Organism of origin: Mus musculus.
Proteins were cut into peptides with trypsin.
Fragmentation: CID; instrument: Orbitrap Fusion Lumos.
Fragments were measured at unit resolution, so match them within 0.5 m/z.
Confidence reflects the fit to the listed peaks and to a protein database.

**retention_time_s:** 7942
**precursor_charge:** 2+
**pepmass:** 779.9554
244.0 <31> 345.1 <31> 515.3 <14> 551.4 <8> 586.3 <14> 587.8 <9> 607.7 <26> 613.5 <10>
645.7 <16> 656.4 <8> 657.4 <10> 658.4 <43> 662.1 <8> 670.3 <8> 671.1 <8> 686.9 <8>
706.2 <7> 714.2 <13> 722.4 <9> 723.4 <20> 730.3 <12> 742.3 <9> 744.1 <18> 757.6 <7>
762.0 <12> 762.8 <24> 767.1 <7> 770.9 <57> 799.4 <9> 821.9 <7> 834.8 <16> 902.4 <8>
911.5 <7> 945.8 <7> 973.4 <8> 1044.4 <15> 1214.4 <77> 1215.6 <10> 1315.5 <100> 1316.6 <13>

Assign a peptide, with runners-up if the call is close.
1. [+229.1629]-FIDALLAAGITPQ	99%

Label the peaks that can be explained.
ion	m/z
y2	244.0
y3	345.1
y5	515.3
y6	586.3
y7	657.4
b4-H2O	658.4
parent-H2O++	770.9
b6	902.4
b7	973.4
b8	1044.4
b10	1214.4
b10 isotope	1215.6
b11	1315.5
b11 isotope	1316.6

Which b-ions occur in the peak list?
b6, b7, b8, b10 and b11.

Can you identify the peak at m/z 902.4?
m/z 902.4 is labelled b6, which refers to the first 6 residues (FIDALL), charge 1+.

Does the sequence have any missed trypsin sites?
None were missed.